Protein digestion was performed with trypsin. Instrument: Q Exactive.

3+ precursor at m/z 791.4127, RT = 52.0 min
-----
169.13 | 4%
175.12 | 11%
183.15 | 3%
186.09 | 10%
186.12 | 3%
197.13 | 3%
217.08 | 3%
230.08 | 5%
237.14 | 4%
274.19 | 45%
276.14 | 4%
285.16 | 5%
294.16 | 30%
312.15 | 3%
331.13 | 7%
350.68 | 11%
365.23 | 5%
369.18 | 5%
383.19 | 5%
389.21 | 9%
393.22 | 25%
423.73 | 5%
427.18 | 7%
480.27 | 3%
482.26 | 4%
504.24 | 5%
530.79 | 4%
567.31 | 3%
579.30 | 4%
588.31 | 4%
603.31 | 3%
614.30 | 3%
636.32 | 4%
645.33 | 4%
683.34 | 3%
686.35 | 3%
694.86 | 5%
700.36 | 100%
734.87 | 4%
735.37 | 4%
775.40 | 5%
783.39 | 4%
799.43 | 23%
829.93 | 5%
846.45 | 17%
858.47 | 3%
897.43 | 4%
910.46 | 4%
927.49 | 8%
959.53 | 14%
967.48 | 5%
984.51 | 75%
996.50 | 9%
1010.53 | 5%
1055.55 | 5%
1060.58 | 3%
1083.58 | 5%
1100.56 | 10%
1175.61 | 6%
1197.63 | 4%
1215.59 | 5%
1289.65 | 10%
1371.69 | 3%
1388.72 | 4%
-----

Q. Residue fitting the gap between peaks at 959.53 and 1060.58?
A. The spacing of 101.05 matches threonine (T), whose residue mass is 101.05.

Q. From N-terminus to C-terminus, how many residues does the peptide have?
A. 23 residues in total.

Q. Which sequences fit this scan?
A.
1. GVHVPLGDALTDNVGQVPVDDVR (confidence 99%)

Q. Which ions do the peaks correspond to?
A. internal VP-CO = 169.13; y1 = 175.12; internal GQ = 186.09; internal VP = 197.13; internal TD = 217.08; internal DN = 230.08; internal VH = 237.14; y2 = 274.19; b3-H2O = 276.14; internal VGQ = 285.16; b3 = 294.16; internal PVD = 312.15; internal TDN = 331.13; y6^2 = 350.68; a4 = 365.23; internal PLGD = 383.19; y3 = 389.21; b4 = 393.22; b9^2 = 423.73; internal PVDD = 427.18; b10^2 = 480.27; y4 = 504.24; b11^2 = 530.79; internal PLGDAL = 567.31; b12-H2O^2 = 579.30; b12^2 = 588.31; y5 = 603.31; b13-H2O^2 = 636.32; b13^2 = 645.33; y6-NH3 = 683.34; b14-NH3^2 = 686.35; b14^2 = 694.86; y6 = 700.36; b8 = 775.40; y7 = 799.43; b9 = 846.45; y8-NH3 = 910.46; y8 = 927.49; b10 = 959.53; y9-NH3 = 967.48; y9 = 984.51; b11 = 1060.58; y10 = 1083.58; b12 = 1175.61; y11 = 1197.63; b13 = 1289.65; b14-NH3 = 1371.69; b14 = 1388.72

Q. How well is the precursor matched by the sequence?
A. The calculated m/z equals 791.4117; accordingly, the error equals +1.3 ppm.

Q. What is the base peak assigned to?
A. Assignment for m/z 700.36: y6, i.e. the last 6 residues (PVDDVR), charge 1+.

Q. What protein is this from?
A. DUF2993 domain-containing protein (FRAAL1579, Q0RQE1), residues 131 to 153.

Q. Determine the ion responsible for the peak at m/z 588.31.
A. The ion at m/z 588.31 is b12^2, corresponding to the first 12 residues (GVHVPLGDALTD), charge 2+.